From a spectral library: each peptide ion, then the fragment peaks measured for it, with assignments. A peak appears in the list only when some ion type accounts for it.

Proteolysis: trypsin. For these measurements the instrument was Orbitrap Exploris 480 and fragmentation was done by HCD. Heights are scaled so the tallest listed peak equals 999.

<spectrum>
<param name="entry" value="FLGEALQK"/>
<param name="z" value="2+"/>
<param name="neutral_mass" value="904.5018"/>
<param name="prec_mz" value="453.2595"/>
<mass>101.0717 102.0558 120.0814 129.1031 130.0872 147.1138 233.1661 257.1627 258.1106 258.1472 261.1615 275.1723 313.1902 388.2578 459.2940 588.3417 628.3361 645.3600 758.4459</mass>
<RelativeIntensity>34 32 999 73 29 55 585 46 127 77 85 105 17 47 94 48 13 904 211</RelativeIntensity>
<assignment>"imm. Q" "imm. E" "imm. F" "y1-H2O+" "y1-NH3+" "y1+" "a2+" "y2-H2O+" "internal-GEA" "y2-NH3+" "b2+" "y2+" "internal-ALQ" "y3+" "y4+" "y5+" "y6-NH3+" "y6+" "y7+"</assignment>
</spectrum>
Estimated confidence: 99%